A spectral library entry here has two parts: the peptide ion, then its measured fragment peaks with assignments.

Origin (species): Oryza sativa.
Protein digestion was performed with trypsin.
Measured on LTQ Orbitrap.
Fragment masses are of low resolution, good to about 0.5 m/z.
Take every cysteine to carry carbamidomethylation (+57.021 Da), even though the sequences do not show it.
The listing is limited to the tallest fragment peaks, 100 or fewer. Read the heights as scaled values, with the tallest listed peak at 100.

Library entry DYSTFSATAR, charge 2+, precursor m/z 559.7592
182.22[22%]
233.29[13%]
242.27[14%]
251.12[17%] "a(2)"
278.91[47%]
315.01[9%]
330.18[11%]
343.22[11%]
347.43[12%] "y(3)"
361.86[12%]
365.98[22%]
374.82[17%]
402.94[10%]
411.98[27%]
416.98[18%]
420.83[9%] "y(8)++"
452.00[14%]
463.15[15%]
472.20[16%]
484.30[13%]
505.33[40%] "y(5)"
541.71[92%]
542.43[53%]
543.28[27%]
550.74[21%] "parent-H2O++"
553.45[20%]
568.32[9%]
570.94[10%]
577.90[18%]
609.49[28%]
613.76[11%]
634.21[30%]
644.49[9%]
652.58[88%] "y(6)"
654.74[9%]
669.59[13%]
674.05[21%]
687.69[11%]
695.37[13%]
706.84[11%]
719.16[100%]
724.91[9%]
731.32[17%]
746.68[16%]
753.52[52%] "y(7)"
760.41[14%]
772.47[26%] "b(7)"
773.62[15%] "b(7) M+1"
801.50[10%]
840.02[11%]
840.62[38%] "y(8)"
855.09[10%]
872.37[9%]
926.32[13%]
Chance of being right: 98%

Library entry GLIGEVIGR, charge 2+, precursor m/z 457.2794
143.22[3%] "a(2)"
171.06[7%] "b(2)"
175.16[2%] "y(1)"
215.17[1%]
227.90[1%]
232.14[37%] "y(2)"
238.54[2%]
239.21[8%]
255.36[1%]
284.06[9%] "b(3)"
312.96[2%]
340.98[6%] "b(4)"
345.34[27%] "y(3)"
372.19[49%] "y(7)++"
373.27[1%]
395.25[2%]
424.30[2%]
439.38[1%]
442.21[2%] "a(5)"
444.40[26%] "y(4)"
448.30[9%] "parent-H2O++"
470.24[9%] "b(5)"
549.04[1%]
551.36[4%] "b(6)-H2O"
569.21[20%] "b(6)"
573.44[16%] "y(5)"
630.43[100%] "y(6)"
654.12[1%]
664.29[3%] "b(7)-H2O"
682.32[42%] "b(7)"
739.14[5%]
743.40[39%] "y(7)"
Chance of being right: 99%